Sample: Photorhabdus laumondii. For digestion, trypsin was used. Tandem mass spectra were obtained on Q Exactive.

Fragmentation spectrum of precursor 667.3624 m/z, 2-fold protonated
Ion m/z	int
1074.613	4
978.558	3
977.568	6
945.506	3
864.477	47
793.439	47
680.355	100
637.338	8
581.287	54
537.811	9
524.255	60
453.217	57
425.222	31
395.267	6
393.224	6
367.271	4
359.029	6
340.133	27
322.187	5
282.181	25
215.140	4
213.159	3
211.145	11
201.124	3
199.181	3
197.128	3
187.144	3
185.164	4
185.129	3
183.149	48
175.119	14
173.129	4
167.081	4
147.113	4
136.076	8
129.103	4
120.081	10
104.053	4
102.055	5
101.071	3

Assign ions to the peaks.
175.119 → y1+
322.187 → y2+
393.224 → y3+
581.287 → y5+
680.355 → y6+
793.439 → y7+
864.477 → y8+
977.568 → y9+
1074.613 → y10+
537.811 → y10++
340.133 → b3-NH3+
453.217 → b4-NH3+
637.338 → b6-NH3+
101.071 → a1+
183.149 → int. PI-CO
185.129 → int. IA
185.164 → int. IV-CO
211.145 → int. PI
213.159 → int. IV
282.181 → int. PIA
395.267 → int. PIAI
104.053 → M immonium
120.081 → F immonium
978.558 → y9+ 13C

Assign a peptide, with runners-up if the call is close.
  QMPIAIVGMAFR: 99%